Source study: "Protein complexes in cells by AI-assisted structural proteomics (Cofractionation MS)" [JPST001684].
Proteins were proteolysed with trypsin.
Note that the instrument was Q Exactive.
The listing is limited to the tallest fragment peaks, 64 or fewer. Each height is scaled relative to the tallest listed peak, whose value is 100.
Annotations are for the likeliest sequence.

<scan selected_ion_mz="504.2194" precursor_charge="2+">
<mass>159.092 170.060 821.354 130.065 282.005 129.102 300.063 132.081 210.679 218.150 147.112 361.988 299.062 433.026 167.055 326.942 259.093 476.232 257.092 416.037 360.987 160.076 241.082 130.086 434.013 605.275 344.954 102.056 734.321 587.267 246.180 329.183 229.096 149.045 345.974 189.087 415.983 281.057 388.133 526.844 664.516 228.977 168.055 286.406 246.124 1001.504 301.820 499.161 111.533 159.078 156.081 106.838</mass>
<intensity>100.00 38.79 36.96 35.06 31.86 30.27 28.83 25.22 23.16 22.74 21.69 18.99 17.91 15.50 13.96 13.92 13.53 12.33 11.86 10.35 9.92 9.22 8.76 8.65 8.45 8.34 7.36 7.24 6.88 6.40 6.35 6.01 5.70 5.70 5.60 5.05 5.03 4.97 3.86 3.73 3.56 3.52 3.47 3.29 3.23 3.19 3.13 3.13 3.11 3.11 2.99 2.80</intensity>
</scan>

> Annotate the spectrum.
147.112 -> y1+, 218.150 -> y2+, 476.232 -> y4+, 605.275 -> y5+, 734.321 -> y6+, 821.354 -> y7+, 129.102 -> y1-H2O+, 130.086 -> y1-NH3+, 329.183 -> y3-H2O+, 587.267 -> y5-H2O+, 246.124 -> a2+, 388.133 -> internal EEE, 102.056 -> imm. E, 159.092 -> imm. W

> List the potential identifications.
{"WSEEEEAK": "firm"}